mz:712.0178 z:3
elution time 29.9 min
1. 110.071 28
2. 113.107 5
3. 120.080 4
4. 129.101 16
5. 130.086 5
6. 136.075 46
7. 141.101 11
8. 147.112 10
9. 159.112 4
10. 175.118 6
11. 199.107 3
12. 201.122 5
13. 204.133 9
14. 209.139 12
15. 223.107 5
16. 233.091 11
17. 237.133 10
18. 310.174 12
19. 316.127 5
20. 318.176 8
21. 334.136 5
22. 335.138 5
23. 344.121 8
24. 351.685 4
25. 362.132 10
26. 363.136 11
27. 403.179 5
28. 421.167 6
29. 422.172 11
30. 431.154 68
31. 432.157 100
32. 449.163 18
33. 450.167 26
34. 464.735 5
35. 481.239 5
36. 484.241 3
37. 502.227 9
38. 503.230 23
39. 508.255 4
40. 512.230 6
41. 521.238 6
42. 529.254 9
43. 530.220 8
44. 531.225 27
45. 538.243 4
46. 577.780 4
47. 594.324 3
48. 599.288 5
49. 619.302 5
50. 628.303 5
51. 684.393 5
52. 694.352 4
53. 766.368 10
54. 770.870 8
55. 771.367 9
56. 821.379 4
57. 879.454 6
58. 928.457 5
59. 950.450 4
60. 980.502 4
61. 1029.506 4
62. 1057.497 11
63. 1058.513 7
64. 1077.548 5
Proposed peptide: HVDRPPPEEPTIGDIYNGK
ID confidence: 99%
Error: -8.2 ppm | Intensity explained: 36% | Bond coverage: 13 of 18 | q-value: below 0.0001 | Species: Homo sapiens | Order taken from the database: H1-V2, D3-R4, P7-E8, G13-D14
Fragment assignments: 110.071 imm. H, 129.101 y1-H2O, 130.086 y1-NH3, 136.075 imm. Y, 147.112 y1, 204.133 y2, 209.139 a2, 237.133 b2, 318.176 y3, 351.685 b6++, 464.735 b8++, 481.239 y4, 484.241 int PTIGD, 508.255 b4, 529.254 b9++, 577.780 b10++, 594.324 y5, 619.302 b11-H2O++, 628.303 b11++, 766.368 y7, 770.870 b14++, 771.367 b14++ 13C, 879.454 y8, 928.457 b8, 980.502 y9, 1029.506 a9, 1057.497 b9, 1077.548 y10

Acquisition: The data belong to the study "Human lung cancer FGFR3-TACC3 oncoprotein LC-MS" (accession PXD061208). This sample is of Homo sapiens origin. The protease here was trypsin. MS instrument: Orbitrap Exploris 480 | fragmentation: HCD.